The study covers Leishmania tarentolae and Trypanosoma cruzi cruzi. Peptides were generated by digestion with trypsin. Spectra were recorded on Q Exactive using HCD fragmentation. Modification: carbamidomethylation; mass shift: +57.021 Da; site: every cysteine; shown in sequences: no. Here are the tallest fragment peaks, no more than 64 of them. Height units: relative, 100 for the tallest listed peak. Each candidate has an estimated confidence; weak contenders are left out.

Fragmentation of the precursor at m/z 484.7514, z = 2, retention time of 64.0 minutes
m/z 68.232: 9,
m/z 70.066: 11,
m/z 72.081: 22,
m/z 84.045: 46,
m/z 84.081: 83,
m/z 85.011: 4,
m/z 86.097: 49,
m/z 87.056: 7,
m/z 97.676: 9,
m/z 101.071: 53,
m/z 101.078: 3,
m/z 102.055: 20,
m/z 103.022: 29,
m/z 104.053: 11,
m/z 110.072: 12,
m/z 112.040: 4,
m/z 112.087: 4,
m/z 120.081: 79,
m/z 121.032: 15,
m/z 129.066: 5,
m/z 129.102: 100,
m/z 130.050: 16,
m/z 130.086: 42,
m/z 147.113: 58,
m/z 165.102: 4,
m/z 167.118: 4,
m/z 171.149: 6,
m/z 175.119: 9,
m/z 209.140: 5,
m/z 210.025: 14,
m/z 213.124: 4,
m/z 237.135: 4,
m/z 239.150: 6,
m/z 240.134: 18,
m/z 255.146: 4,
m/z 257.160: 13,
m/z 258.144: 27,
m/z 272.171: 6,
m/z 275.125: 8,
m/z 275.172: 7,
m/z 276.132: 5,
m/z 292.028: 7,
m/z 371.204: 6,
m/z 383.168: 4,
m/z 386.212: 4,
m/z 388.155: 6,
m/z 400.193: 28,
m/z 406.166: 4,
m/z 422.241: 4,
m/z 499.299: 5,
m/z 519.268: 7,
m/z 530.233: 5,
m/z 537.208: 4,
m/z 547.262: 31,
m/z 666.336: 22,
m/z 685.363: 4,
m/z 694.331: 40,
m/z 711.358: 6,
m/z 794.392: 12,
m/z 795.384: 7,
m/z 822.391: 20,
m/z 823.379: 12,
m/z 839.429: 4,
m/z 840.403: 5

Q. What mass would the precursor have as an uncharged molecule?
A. 967.488 Da, found by subtracting 1.00728 from the m/z and multiplying the difference by 2.

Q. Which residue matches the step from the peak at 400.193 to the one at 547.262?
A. The residue mass of phenylalanine (F) is 147.068, which matches the gap of 147.069.

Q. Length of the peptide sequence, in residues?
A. 7 residues long.

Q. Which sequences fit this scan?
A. (ac)-SNRFFQK, probable

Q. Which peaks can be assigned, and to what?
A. y1 at 147.113, y2 at 275.172, y3 at 422.241, b1 at 130.050, b3 at 400.193, b4 at 547.262, b5 at 694.331, b6 at 822.391, y1-18 at 129.102, y1-17 at 130.086, y2-18 at 257.160, y2-17 at 258.144, b3-17 at 383.168, b4-17 at 530.233, a1 at 102.055, a4 at 519.268, a5 at 666.336, a6 at 794.392, immonium Q-17 at 84.045, immonium K-17 at 84.081, immonium N at 87.056, immonium Q at 101.071, immonium R-17 at 112.087, immonium F at 120.081
Likely interfering peptide: HHMMIDGEINPR, 3+, precursor 483.90. Ions: y1 at 175.119, y2 at 272.171, b2 at 275.125, y3 at 386.212, b3 at 406.166, y4 at 499.299, b4 at 537.208, y6 at 685.363